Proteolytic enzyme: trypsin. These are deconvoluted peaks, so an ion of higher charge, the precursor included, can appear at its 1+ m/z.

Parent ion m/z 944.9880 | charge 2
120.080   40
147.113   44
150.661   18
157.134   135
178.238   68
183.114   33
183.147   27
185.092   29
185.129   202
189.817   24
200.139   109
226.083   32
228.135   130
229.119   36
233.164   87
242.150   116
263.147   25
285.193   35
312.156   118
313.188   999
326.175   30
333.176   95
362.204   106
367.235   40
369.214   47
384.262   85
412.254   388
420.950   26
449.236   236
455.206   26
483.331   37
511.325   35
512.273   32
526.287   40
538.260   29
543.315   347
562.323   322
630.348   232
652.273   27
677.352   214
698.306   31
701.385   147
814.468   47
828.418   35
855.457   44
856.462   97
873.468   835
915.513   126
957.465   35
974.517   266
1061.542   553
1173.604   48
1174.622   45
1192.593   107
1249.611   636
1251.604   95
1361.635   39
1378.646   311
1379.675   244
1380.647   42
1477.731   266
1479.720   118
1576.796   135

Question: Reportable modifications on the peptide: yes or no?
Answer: None to report.

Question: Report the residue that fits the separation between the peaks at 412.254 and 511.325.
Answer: The gap comes to 99.071. The residue that fits is valine (V), residue mass 99.068.

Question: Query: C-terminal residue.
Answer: That is lysine (K).

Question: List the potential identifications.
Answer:
#1 ALQVVEGMSTPVDLSNTK (confidence 99%)

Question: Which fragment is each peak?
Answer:
* 147.113 = y1
* 157.134 = a2
* 185.129 = b2
* 200.139 = internal QV-CO
* 228.135 = internal QV
* 229.119 = internal VE
* 242.150 = internal LQ
* 285.193 = a3
* 312.156 = internal PVD
* 313.188 = b3
* 362.204 = y3
* 384.262 = a4
* 412.254 = b4
* 449.236 = y4
* 483.331 = a5
* 511.325 = b5
* 512.273 = internal PVDLS
* 562.323 = y5
* 677.352 = y6
* 828.418 = b8
* 855.457 = y8-H2O
* 873.468 = y8
* 974.517 = y9
* 1061.542 = y10
* 1192.593 = y11
* 1249.611 = y12
* 1361.635 = y13-NH3
* 1378.646 = y13
* 1477.731 = y14
* 1576.796 = y15